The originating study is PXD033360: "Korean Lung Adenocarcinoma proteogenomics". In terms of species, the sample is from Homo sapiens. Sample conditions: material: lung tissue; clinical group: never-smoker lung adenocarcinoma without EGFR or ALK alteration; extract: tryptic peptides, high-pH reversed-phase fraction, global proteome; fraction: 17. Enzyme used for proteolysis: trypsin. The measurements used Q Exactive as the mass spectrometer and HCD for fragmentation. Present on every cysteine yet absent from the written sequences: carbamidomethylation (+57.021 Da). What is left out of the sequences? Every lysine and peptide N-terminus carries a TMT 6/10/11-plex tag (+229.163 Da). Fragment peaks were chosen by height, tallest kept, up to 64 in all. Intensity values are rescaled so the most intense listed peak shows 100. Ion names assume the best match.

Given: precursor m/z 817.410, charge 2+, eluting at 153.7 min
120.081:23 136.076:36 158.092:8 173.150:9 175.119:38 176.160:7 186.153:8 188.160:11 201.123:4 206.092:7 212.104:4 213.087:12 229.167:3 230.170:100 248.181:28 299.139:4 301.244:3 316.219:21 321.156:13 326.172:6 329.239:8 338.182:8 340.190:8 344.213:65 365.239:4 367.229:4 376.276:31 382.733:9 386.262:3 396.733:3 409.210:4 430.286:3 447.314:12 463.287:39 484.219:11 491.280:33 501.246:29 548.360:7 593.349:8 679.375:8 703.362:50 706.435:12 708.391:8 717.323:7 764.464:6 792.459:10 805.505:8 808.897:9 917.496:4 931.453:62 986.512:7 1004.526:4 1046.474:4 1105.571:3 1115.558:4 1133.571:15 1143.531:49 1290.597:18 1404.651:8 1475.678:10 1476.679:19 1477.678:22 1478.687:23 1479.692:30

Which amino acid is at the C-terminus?
Arginine, R.

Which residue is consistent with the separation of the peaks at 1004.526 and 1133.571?
The gap comes to 129.045. The residue that fits is glutamate (E), residue mass 129.043.

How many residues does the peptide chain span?
A total of 11 residues.

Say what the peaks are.
175.119  y1
338.182  y2
501.246  y3
717.323  y5
931.453  y7
1046.474  y8
1143.531  y9
1290.597  y10
344.213  b1
491.280  b2
703.362  b4
917.496  b6
1004.526  b7
1133.571  b8
158.092  y1-NH3
321.156  y2-NH3
484.219  y3-NH3
986.512  b7-H2O
1115.558  b8-H2O
316.219  a1
463.287  a2
1105.571  a8
808.897  prec-NH3^2+
213.087  internal-PD
326.172  internal-PDL
120.081  Imm-F
136.076  Imm-Y
230.170  cleaved tag

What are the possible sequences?
NFPDLTSEYYR - 0.99

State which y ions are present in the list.
y1, y2, y3, y5, y7, y8, y9 and y10.

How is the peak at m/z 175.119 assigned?
m/z 175.119 is identified as y1, representing the last residue (R), charge 1+.

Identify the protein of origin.
Carboxypeptidase Z (CPZ, Q66K79), residues 324 to 334.